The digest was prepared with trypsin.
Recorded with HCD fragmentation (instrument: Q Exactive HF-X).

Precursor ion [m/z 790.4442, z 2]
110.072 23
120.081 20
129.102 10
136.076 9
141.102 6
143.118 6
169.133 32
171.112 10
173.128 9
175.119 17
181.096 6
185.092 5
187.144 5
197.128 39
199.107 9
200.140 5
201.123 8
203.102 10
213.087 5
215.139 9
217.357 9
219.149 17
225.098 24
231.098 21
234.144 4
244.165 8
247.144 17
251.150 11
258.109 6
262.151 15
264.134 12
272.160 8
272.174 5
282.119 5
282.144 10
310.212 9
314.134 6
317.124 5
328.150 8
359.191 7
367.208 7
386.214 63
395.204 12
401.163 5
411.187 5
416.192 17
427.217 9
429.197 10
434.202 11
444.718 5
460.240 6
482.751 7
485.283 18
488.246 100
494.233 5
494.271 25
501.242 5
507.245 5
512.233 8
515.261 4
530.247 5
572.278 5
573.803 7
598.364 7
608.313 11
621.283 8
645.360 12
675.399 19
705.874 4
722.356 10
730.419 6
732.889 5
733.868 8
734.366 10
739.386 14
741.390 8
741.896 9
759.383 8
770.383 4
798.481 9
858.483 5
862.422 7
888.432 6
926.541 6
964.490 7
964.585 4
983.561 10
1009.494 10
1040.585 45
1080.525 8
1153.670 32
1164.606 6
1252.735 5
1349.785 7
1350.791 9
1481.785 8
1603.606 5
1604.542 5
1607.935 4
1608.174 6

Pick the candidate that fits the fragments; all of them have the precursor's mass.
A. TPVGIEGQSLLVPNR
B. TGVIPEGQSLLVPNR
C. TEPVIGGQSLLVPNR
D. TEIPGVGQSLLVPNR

Choice C (TEPVIGGQSLLVPNR).

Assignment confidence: almost certain
Peak labels:
y1	175.119
a2	203.102
b2-H2O	213.087
b2	231.098
int PVI	310.212
b3	328.150
y3	386.214
b4	427.217
y4	485.283
y5	598.364
y13^2	675.399
y7	798.481
y8	926.541
y9	983.561
y10	1040.585
y11	1153.670
y12	1252.735
y13	1349.785
y13 isotope	1350.791